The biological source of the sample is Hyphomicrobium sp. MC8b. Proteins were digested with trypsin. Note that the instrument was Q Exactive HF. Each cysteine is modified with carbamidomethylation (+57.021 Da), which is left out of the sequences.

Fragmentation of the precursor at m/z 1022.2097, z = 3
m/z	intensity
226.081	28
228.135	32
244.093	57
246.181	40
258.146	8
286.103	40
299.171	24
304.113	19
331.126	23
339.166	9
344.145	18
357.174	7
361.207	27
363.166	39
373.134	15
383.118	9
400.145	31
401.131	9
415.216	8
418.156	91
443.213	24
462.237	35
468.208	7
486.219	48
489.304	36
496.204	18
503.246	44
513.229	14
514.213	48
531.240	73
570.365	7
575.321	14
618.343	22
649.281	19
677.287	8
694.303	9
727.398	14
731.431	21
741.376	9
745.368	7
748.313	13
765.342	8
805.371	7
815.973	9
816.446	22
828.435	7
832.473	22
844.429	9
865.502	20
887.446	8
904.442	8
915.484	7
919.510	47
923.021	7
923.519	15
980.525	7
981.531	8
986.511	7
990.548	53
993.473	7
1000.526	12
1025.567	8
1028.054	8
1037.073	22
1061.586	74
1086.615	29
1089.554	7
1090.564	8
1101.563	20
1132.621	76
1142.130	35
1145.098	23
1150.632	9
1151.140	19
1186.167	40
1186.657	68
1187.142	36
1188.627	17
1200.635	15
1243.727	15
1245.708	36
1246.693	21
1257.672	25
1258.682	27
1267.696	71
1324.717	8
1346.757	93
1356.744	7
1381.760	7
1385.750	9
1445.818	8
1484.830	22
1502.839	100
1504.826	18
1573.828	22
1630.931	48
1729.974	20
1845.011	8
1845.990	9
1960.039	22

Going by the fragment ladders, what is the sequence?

Converting the precursor at m/z 1022.2097 (3+) to neutral mass gives 3063.607 Da.

The y series is read from the C-terminus and starts from water plus a proton (19.018):
y2 246.181: +227.163 = a gap, perhaps K + V
y3 361.207: +115.026 = D
y4 489.304: +128.097 = K
y5 618.343: +129.039 = E
y6 731.431: +113.088 = L/I
y7 832.473: +101.042 = T
y8 919.510: +87.037 = S
y9 990.548: +71.038 = A
y10 1061.586: +71.038 = A
y11 1132.621: +71.035 = A
y12 1245.708: +113.087 = L/I
y13 1346.757: +101.049 = T
y14 1445.818: +99.061 = V
y15 1502.839: +57.021 = G
y16 1630.931: +128.092 = K
y18 1845.011: +214.080 = a gap, perhaps D + V
y19 1960.039: +115.028 = D
Delta (MH+ - last y): 1104.58 = an open gap

With a proton (1.007) as the starting point, the b ladder from the N-terminus reads:
b(n) 304.113: +303.106 = an open gap
b(n) 418.156: +114.043 = N
b(n) 531.240: +113.084 = L/I
b(n) 694.303: +163.063 = Y
b(n) 765.342: +71.039 = A

The complement of y 1960.039 lies 340.24 from b 765.342: an open gap

What the steps support is (303.106 Da)NLYA(340.24 Da)D(214.080 Da)KGVTLAAASTLEKD(227.163 Da); they leave the rest open. Each L may be isoleucine.

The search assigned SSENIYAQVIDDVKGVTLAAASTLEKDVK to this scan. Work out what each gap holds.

303.106 Da is SSE, whose residues add up to 303.107.
340.24 Da is QVI, whose residues add up to 340.211.
214.080 Da is DV, whose residues add up to 214.095.
227.163 Da is VK, whose residues add up to 227.163.
Calculated mass 3063.598 Da; observed 3063.607 Da.

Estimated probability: 0.99
Fragment ions: 246.181 is y2 +VK | 361.207 is y3 +D | 489.304 is y4 +K | 618.343 is y5 +E | 731.431 is y6 +L | 832.473 is y7 +T | 919.510 is y8 +S | 990.548 is y9 +A | 1061.586 is y10 +A | 1132.621 is y11 +A | 1245.708 is y12 +L | 1346.757 is y13 +T | 1445.818 is y14 +V | 1502.839 is y15 +G | 1630.931 is y16 +K | 815.973 is y16 2+ | 1729.974 is y17 +V | 865.502 is y17 2+ | 1845.011 is y18 +D | 923.021 is y18 2+ | 1960.039 is y19 +D | 980.525 is y19 2+ | 1037.073 is y20 2+ +I | 1086.615 is y21 2+ +V | 1150.632 is y22 2+ +Q | 1186.167 is y23 2+ +A | 1267.696 is y24 2+ +Y | 304.113 is b3 +SSE | 418.156 is b4 +N | 531.240 is b5 +I | 694.303 is b6 +Y | 765.342 is b7 +A | 1484.830 is y15-H2O | 1028.054 is y20-H2O 2+ | 1142.130 is y22-NH3 2+ | 1258.682 is y24-H2O 2+ | 286.103 is b3-H2O | 400.145 is b4-H2O | 401.131 is b4-NH3 | 513.229 is b5-H2O | 514.213 is b5-NH3 | 677.287 is b6-NH3 | 748.313 is b7-NH3 | 503.246 is a5 | 226.081 is internal-EN-H2O | 228.135 is internal-NI | 244.093 is internal-EN | 258.146 is internal-EK | 299.171 is internal-AQV | 331.126 is internal-SEN | 339.166 is internal-ENI-H2O | 344.145 is internal-IDD | 357.174 is internal-ENI | 363.166 is internal-YAQ | 443.213 is internal-VIDD | 462.237 is internal-NIYA | 923.519 is y18 2+ M+1 | 1151.140 is y22 2+ M+1